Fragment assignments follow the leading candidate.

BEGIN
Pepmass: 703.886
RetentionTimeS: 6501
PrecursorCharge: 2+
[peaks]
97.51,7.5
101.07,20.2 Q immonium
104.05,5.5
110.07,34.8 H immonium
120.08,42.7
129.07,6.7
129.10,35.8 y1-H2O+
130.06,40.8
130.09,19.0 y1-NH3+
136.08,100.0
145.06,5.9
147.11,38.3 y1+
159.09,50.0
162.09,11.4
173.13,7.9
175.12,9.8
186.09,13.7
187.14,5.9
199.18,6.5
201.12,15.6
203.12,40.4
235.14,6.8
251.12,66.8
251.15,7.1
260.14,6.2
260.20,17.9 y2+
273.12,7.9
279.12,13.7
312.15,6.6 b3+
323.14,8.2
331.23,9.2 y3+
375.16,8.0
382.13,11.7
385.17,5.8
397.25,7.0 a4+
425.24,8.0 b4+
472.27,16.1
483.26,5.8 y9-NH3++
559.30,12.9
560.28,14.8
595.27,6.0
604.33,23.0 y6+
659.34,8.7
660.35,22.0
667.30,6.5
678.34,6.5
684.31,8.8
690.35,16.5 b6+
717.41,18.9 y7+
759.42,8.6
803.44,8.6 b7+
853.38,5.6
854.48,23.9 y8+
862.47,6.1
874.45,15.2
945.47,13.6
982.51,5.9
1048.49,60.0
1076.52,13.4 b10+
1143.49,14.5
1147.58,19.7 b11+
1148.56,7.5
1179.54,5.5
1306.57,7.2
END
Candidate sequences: {"(pyro)-QISLQHLGSEALK": 0.99}
Formula: C62H103N17O20
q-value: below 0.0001
Neutral mass: 1405.757 Da

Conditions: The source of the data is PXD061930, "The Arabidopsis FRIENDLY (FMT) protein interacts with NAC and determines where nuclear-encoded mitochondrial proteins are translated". This sample is of Arabidopsis thaliana origin. Proteins were proteolysed with trypsin. Mass spectrometer used: Q Exactive Plus.